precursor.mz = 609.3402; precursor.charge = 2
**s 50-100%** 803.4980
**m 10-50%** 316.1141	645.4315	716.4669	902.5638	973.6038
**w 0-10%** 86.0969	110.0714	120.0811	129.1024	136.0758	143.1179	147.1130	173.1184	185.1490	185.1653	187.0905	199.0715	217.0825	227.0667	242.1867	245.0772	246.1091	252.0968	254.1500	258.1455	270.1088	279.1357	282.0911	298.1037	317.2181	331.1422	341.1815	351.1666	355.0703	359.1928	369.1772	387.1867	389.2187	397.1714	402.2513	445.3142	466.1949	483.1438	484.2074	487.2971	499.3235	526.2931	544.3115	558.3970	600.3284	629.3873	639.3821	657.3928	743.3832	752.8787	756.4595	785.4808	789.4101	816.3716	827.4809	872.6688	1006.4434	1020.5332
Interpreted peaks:
immonium L/I	86.0969
y1-H2O	129.1024
y1	147.1130
a2	217.0825
b2-H2O	227.0667
y2-H2O	242.1867
b2	245.0772
int(SAS)	246.1091
int(AVS)	258.1455
b3-H2O	298.1037
b3	316.1141
y3	317.2181
int(SASL)	359.1928
b4-H2O	397.1714
y8++	402.2513
y4	445.3142
b5-H2O	484.2074
y5	558.3970
parent-H2O++	600.3284
y6	645.4315
y7	716.4669
y8-H2O	785.4808
y8	803.4980
y9	902.5638
y10	973.6038
Candidate: EDAVSASLKGLK
Confidence: very high, 99%
Molecular formula: C52H92N14O19
Calculated monoisotopic mass: 1216.6663 Da
Precursor mass error: -0.4 ppm
Explained intensity: 75%
Backbone bonds with an ion: 9 of 11
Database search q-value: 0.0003
Source protein: Lumican (Lum, P51885)
Species: Mus musculus
Order not fixed by the main ion series: E1-D2, G10-L11

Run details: The sample comes from Mus musculus. Dentaries cleaned, crushed, HCl-demineralised; pellet resuspended in ammonium bicarbonate/DTT/urea, trypsin digested; nano-LC C18 120 min gradient on Q Exactive, DDA top-10, label-free spectral counting. Conditions of this sample: strain: CBB6F1; material: mandible (dentary); genotype: wild type; treatment: post-mortem at 21 °C; time: 24 h post-mortem. The peptides result from digestion with trypsin. These spectra were measured on Q Exactive.